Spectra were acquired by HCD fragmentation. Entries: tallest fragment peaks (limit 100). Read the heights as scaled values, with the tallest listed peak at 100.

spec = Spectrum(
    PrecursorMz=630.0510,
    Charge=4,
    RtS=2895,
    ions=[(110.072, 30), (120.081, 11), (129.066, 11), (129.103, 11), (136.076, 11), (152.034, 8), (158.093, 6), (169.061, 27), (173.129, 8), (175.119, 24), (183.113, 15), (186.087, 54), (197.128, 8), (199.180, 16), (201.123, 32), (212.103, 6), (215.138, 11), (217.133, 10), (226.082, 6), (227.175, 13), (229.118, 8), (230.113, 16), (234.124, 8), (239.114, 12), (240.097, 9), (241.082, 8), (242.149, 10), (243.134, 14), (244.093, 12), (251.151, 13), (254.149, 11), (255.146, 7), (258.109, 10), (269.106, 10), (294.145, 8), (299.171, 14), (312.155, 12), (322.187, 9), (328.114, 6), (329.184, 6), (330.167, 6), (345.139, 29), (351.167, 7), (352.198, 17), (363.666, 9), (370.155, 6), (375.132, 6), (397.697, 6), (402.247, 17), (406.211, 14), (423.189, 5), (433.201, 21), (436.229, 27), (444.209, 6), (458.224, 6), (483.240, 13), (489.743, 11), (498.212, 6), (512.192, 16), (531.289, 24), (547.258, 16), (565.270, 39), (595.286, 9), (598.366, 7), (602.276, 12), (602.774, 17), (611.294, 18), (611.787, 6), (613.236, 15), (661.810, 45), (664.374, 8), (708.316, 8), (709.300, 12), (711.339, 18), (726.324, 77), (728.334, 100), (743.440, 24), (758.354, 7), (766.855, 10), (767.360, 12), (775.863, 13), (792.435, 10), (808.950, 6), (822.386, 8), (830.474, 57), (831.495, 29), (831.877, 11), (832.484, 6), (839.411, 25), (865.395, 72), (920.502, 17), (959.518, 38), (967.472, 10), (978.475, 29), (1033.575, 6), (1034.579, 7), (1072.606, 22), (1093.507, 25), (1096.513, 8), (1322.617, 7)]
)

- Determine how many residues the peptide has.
  20 residues long.

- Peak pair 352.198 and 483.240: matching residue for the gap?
  Between the peaks lies a gap of 131.042, matching methionine (M), for which the residue mass is 131.040.

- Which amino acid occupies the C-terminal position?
  R, arginine.

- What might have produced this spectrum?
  {"ITHMQDLQEVTQDLHYENFR": "99%"}

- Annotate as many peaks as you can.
  y5+: 728.334
b6+: 726.324
y6+: 865.395
y10++: 661.810
y4+: 565.270
int(VT): 201.123
immonium H: 110.072
int(TQD): 345.139
y7+: 978.475
y3+: 436.229
y8+: 1093.507
b7+: 839.411
y1+: 175.119
y6++: 433.201
b5+: 611.294
y11++: 711.339
b3+: 352.198
y9-NH3++: 602.774
y8++: 547.258
int(HMQD): 512.192
int(TQ): 230.113
int(VT-H2O): 183.113
int(LH): 251.151
y12++: 775.863
b4+: 483.240
y12-NH3++: 767.360
int(EVT-H2O): 312.155
int(TH): 239.114
int(QD): 244.093
y9-H2O++: 602.276
b6-NH3+: 709.300
immonium F: 120.081
immonium Y: 136.076
b2+: 215.138
y7++: 489.743
b8+: 967.472
int(LQ): 242.149
int(QE): 258.109
int(HM): 269.106
y12-H2O++: 766.855
b6++: 363.666
y2+: 322.187
int(QE-H2O): 240.097
int(VT-CO): 173.129
b7-NH3+: 822.386
b2-H2O+: 197.128
b6-H2O+: 708.316
b9+: 1096.513
int(DL): 229.118
y10+: 1322.617
int(MQD): 375.132
int(THM): 370.155
int(VTQ): 329.184
int(EVT): 330.167
int(TQ-H2O): 212.103
int(THMQ): 498.212
int(VTQD): 444.209
int(QEVT): 458.224
y1-NH3+: 158.093

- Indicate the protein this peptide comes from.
  Septin-2 (SEPTIN2, Q15019), residues 281 to 300.

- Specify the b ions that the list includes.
  b2, b3, b4, b5, b6, b7, b8 and b9.

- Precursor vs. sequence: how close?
  The deviation from the calculated m/z of 630.0511 is -0.2 ppm.

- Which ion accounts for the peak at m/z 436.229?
  That's y3+ at m/z 436.229, in other words the last 3 residues (NFR), charge 1+.